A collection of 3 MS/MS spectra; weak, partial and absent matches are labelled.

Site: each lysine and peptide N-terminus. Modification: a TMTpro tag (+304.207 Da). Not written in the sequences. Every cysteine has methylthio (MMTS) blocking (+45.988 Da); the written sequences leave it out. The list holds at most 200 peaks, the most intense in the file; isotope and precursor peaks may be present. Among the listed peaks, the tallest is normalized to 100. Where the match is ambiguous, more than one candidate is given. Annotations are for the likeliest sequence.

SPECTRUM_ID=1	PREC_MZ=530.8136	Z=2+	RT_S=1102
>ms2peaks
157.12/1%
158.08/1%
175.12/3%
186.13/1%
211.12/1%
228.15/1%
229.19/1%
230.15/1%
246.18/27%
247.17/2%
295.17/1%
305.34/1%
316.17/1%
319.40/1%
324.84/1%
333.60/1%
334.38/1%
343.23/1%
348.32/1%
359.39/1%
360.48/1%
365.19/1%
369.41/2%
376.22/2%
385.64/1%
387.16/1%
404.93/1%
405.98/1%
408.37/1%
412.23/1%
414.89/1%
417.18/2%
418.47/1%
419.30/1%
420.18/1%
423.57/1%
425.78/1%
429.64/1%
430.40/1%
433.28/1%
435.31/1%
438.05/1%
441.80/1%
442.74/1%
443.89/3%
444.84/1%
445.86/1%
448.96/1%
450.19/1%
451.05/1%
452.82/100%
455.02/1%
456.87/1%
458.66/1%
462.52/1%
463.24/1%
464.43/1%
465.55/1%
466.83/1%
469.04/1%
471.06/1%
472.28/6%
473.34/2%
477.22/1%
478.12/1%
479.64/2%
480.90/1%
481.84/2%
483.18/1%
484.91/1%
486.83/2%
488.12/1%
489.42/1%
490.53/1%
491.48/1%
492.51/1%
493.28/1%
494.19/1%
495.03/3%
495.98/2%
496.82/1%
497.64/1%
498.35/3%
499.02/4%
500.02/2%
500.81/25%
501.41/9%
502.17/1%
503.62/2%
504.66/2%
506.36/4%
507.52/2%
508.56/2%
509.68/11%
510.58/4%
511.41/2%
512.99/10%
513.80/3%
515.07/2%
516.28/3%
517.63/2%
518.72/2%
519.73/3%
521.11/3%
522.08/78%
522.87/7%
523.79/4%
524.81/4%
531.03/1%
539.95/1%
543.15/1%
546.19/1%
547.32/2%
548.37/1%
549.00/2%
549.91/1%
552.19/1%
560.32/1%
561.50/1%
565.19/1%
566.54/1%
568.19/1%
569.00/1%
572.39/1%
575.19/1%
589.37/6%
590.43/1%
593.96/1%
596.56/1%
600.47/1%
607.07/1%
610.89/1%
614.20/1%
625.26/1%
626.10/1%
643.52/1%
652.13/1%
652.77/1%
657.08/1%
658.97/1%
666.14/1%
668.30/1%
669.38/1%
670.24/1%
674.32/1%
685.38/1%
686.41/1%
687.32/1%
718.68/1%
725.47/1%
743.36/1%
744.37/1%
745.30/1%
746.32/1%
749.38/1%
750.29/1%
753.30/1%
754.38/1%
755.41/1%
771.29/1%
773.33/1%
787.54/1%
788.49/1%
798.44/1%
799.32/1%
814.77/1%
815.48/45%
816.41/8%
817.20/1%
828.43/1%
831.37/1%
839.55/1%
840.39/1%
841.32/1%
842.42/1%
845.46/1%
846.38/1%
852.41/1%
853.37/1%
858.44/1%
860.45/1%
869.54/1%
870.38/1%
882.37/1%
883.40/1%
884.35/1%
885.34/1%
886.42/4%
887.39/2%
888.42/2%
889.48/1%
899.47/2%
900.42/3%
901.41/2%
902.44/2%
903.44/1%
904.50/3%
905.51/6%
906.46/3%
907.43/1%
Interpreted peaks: -
Likeliest peptide: no peptide assigned

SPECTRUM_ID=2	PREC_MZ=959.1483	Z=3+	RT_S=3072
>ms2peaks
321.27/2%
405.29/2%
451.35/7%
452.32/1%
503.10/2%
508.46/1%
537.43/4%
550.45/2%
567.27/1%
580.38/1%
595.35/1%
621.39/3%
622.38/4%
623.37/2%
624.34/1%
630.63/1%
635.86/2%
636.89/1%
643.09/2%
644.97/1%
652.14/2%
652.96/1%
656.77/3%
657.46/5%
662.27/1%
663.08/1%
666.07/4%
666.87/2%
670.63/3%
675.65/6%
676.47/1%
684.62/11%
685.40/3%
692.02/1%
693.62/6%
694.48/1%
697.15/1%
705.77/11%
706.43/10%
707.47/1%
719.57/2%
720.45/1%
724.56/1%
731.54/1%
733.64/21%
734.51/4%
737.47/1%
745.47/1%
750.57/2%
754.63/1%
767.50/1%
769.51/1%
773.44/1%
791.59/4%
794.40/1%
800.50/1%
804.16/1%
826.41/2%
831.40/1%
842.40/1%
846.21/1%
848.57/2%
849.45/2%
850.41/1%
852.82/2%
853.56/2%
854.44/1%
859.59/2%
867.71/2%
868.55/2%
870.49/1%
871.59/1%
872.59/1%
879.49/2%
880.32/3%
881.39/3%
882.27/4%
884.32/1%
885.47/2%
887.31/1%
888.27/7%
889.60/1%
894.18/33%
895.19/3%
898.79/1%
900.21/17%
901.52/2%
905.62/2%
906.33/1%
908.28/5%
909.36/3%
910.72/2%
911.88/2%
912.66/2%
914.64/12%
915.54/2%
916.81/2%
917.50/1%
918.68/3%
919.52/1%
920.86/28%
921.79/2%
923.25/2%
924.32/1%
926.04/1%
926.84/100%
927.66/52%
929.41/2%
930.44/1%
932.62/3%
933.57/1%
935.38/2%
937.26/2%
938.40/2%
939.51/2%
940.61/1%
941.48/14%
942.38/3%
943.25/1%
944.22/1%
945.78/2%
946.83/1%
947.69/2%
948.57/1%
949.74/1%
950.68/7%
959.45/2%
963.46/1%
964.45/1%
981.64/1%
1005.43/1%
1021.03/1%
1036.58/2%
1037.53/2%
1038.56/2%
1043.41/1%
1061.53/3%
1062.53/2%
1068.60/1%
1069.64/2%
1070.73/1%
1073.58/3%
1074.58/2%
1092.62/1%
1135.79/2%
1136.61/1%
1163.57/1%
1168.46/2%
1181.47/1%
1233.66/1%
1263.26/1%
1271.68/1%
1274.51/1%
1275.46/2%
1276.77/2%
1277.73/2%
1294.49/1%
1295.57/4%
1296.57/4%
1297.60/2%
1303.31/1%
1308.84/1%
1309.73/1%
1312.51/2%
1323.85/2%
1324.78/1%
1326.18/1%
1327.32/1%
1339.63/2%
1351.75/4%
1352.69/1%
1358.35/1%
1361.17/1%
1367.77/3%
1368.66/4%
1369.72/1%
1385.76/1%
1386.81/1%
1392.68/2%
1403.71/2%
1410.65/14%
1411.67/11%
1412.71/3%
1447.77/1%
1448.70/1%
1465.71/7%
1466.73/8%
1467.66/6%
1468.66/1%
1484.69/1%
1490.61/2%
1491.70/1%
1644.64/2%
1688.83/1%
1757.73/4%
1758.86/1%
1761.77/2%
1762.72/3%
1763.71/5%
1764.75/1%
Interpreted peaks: -
Likeliest peptide: unassigned

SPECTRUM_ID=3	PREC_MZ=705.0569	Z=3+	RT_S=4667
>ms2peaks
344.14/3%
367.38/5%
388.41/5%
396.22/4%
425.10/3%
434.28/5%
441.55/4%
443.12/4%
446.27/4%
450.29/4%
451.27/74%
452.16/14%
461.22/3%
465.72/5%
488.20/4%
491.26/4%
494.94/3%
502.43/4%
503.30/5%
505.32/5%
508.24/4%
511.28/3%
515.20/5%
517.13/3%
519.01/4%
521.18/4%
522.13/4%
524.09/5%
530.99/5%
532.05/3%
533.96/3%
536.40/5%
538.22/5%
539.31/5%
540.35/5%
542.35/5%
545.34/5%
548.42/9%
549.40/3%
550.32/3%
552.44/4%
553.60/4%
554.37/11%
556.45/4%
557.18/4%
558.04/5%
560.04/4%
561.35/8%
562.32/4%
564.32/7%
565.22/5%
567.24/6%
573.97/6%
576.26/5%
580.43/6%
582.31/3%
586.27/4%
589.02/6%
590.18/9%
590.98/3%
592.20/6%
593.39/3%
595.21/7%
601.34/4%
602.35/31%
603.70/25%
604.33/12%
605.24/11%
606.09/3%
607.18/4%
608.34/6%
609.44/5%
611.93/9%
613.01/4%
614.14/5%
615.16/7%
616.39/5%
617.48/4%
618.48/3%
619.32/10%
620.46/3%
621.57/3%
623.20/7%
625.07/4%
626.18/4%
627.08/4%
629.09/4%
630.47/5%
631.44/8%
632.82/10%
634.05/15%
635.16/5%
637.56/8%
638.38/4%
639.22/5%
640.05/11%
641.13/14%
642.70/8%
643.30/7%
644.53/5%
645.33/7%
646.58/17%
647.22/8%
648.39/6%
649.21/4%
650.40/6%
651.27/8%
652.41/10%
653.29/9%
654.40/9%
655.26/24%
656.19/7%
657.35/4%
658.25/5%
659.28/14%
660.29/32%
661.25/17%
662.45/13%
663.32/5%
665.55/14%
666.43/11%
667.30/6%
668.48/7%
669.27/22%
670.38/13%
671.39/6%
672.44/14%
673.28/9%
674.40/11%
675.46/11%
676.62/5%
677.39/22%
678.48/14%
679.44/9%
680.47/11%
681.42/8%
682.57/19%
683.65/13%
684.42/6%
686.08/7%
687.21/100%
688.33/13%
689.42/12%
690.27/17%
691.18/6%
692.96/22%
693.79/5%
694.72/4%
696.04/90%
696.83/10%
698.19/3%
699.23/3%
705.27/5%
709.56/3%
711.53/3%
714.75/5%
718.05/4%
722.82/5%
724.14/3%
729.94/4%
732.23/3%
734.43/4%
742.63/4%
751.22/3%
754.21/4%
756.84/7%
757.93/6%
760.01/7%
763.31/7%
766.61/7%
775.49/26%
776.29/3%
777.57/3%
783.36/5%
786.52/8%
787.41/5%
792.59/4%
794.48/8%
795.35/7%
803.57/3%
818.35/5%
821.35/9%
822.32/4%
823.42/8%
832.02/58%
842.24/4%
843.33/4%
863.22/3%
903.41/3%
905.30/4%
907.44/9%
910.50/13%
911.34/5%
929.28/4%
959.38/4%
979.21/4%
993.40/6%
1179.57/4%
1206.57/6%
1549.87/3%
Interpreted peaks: 451.27 [y(1)], 564.32 [y(2)], 794.48 [y(4)], 907.44 [y(5)], 554.37 [b(7)++], 1206.57 [b(8)], 603.70 [b(8)++], 660.29 [b(9)++], 775.49 [b(11)++], 832.02 [b(12)++], 452.16 [y(1) 13C]
Likeliest peptide: ESLETENVLDDIK - strong
PTMs: only the fixed ones | Chemical formula: C79[13C]14H155N17[15N]4O33 | Explained intensity: 16% | Stretches of unproven order: E1-N7

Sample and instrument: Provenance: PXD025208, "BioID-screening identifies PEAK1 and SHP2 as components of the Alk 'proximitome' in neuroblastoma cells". This sample is of Homo sapiens origin. The study used BioID proximity labelling to identify proteins near the receptor tyrosine kinase ALK in neuroblastoma cells. Cells expressing inducible ALK-BirA* fusions were stimulated with ALKAL ligands with or without the ALK inhibitor lorlatinib. Biotinylated proteins were pulled down and quantified by TMT multiplexing. Experimental condition: strain: neuroblastoma cell line expressing inducible ALK-BirA*; material: cells; extract: streptavidin pull-down of biotinylated proteins. Proteins were subjected to digestion with trypsin. Instrument: Orbitrap Fusion Lumos; fragmentation: CID. The fragment scans are low resolution (about ±0.5 m/z).